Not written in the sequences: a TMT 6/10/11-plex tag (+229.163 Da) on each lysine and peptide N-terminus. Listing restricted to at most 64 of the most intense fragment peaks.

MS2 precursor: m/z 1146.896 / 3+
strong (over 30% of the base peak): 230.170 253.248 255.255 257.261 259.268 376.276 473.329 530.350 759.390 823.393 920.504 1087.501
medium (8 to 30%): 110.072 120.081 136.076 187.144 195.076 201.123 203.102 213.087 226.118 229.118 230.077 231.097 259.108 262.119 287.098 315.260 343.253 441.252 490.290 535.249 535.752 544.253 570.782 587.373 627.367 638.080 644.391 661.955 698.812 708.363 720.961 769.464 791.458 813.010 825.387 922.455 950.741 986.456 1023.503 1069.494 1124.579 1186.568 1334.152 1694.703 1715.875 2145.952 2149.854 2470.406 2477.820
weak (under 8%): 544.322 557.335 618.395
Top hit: LM(+15.99)MSDYTVETINDGLTEFNVEFNGPK
Conf.: highly likely
Modified residues: oxidation on M2; Elemental formula: C146[13C]8H238N32[15N]2O50S2; Calculated monoisotopic mass: 3437.6777 Da; Taxon: Pisum sativum; Residues the ladder does not order: M3-S4, E9-V20
What each peak is: 230.17 -> whole tag, 530.35 -> y3, 473.33 -> y2, 1087.50 -> b7, 823.39 -> b5, 759.39 -> b5-CH4SO, 920.50 -> y6, 376.28 -> y1, 644.39 -> y4, 1069.49 -> b7-H2O, 791.46 -> y5, 120.08 -> imm F, 136.08 -> imm Y, 1023.50 -> b7-CH4SO, 343.25 -> b1, 986.46 -> b6, 708.36 -> b4, 1186.57 -> b8, 922.46 -> b6-CH4SO, 315.26 -> a1, 490.29 -> b2, 627.37 -> y4-NH3, 287.10 -> int NDG, 557.34 -> b3-CH4SO

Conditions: This one is from Lathyrus oleraceus subsp. oleraceus. Sample details: material: seed protein isolate. Digestion was done with trypsin. These spectra were measured on Q Exactive.